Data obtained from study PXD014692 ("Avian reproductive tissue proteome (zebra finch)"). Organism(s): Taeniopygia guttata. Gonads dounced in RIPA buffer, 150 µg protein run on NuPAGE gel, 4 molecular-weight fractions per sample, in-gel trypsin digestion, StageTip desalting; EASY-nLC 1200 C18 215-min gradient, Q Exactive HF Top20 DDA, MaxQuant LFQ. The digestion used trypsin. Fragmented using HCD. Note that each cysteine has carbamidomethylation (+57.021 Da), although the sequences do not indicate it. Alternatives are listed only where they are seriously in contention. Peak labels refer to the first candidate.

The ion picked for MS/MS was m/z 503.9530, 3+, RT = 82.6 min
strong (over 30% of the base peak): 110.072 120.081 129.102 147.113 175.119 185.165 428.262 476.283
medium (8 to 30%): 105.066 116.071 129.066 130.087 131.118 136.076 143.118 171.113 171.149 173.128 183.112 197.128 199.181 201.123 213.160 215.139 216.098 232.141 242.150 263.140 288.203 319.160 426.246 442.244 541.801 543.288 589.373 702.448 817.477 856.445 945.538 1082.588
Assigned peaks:
175.119,y(1) +R
288.203,y(2) +I
476.283,y(4) +ST
589.373,y(5) +L
702.448,y(6) +L
817.477,y(7) +D
945.538,y(8) +Q
1082.588,y(9) +H
541.801,y(9)^2+
213.160,b(2) +VL
185.165,a(2)
110.072,H immonium
Call: VLSQHQDLLSTIR
Chance of being right: 99%
Mass error: +4.0 ppm
Intensity explained: 37%
Cleavages seen: 9 of 12
Protein match: ATP synthase subunit alpha (ATP5F1A, A0A674H3Q4)
Observed mass: 1508.837 Da
Specificity: one end was not made by the enzyme